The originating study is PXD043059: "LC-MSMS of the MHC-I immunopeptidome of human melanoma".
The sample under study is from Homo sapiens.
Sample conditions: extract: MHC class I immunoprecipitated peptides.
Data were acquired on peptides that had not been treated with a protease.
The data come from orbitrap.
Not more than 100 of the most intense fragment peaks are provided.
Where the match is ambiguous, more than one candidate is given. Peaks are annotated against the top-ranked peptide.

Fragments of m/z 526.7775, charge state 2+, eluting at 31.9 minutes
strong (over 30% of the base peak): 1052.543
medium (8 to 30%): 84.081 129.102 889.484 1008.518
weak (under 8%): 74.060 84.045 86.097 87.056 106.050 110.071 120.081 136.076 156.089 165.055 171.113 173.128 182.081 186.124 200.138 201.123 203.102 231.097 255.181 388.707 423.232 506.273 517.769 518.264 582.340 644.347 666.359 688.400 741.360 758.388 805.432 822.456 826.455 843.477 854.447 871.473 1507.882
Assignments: 182.081 y1; 666.359 y5; 822.456 y6; 231.097 b2; 644.347 b5; 758.388 b6; 871.473 b7; 805.432 y6-NH3; 741.360 b6-NH3; 854.447 b7-NH3; 74.060 a1; 203.102 a2; 843.477 a7; 517.769 prec-H2O^2+; 518.264 prec-NH3^2+; 1052.543 prec; 84.045 imm. E-H2O; 86.097 imm. L/I; 87.056 imm. N; 136.076 imm. Y
Likeliest peptide: TERTRNLY (99%)
Formula: C44H73N15O15 | Precursor mass error: -0.6 ppm | Explained intensity: 58% | Bonds covered: 5 of 7 | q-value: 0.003 | Protein match: Crooked neck-like protein 1 (CRNKL1, Q9BZJ0) | Location: 692-699 | Species: Homo sapiens | Observed mass: 1051.540 Da